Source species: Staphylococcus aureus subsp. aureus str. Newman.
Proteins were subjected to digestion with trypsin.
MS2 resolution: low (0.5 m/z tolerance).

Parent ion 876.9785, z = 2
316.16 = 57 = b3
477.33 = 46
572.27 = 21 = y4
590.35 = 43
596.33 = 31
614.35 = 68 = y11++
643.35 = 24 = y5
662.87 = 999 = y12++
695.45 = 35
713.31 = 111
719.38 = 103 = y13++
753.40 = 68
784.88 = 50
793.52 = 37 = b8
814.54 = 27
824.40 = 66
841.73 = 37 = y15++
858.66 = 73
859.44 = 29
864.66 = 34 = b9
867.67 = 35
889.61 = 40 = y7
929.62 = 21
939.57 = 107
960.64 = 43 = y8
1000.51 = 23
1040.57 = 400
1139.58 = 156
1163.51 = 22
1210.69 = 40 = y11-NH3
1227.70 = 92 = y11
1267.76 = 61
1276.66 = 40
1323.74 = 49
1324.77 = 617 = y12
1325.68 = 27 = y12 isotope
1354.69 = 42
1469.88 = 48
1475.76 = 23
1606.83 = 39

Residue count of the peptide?
A total of 16 residues.

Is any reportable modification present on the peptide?
Yes, the peptide carries a heavy SILAC label on R16.

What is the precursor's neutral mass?
The calculation (m/z − 1.00728) × 2 returns 1751.942 Da.

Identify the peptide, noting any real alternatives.
AIMLPPGLAFVAYSHR[Label:13C(6)15N(4)] - very strong, 99%

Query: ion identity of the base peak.
m/z 662.87 is assigned as y12++, that is, the last 12 residues (PPGLAFVAYSHR), charge 2+.

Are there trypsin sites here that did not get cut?
Missed cleavages: none.